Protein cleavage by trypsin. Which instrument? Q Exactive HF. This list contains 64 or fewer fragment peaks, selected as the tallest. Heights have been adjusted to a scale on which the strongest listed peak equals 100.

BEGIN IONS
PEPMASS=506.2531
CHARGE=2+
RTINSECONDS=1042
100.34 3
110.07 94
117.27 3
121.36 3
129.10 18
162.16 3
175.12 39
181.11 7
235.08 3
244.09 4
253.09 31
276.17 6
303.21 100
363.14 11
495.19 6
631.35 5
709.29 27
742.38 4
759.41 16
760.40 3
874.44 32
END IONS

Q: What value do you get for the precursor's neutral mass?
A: A neutral mass of 1010.492 Da follows from (m/z − 1.00728) × 2.

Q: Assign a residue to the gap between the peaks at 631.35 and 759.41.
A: The spacing comes out at 128.06. That corresponds to glutamine (Q), residue mass 128.06.

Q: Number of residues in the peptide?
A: Residue count: 8.

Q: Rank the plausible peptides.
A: HDQNVDKR (99%)

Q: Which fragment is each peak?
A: H immonium 110.07, y(1) 175.12, b(2)-H2O 235.08, b(2) 253.09, y(2) 303.21, b(3)-H2O 363.14, b(4) 495.19, y(5) 631.35, b(6) 709.29, y(6)-NH3 742.38, y(6) 759.41, y(7) 874.44